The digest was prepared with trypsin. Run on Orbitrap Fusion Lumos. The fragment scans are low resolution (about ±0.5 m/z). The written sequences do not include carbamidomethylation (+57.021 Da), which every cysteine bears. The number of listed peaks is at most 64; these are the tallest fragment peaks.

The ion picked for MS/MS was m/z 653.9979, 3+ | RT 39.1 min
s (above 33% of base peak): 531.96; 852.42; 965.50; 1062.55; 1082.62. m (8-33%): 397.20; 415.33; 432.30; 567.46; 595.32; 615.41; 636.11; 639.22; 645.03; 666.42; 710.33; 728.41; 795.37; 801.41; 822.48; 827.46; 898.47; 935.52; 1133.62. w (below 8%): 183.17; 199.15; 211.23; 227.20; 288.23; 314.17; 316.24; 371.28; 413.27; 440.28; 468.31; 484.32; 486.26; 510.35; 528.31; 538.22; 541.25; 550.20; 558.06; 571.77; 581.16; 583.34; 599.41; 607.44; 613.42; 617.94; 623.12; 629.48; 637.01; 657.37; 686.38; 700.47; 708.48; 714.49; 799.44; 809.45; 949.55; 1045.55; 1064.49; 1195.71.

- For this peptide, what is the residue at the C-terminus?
  R, that is, arginine.

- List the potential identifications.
  EWVIEAVAPLGEAYQER
Assignment confidence: 99%
Close rivals: none

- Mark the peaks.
  y3 432.30; y4 595.32; y5 666.42; y6 795.37; y7 852.42; y8 965.50; y9 1062.55; y9²⁺ 531.96; y10 1133.62; y10²⁺ 567.46; b2 316.24; b4 528.31; b5 657.37; b6 728.41; b7 827.46; b8 898.47; b11²⁺ 583.34; y9-NH3 1045.55; b3-H2O 397.20; b4-H2O 510.35; b6-H2O 710.33; b7-H2O 809.45; a2 288.23; a7 799.44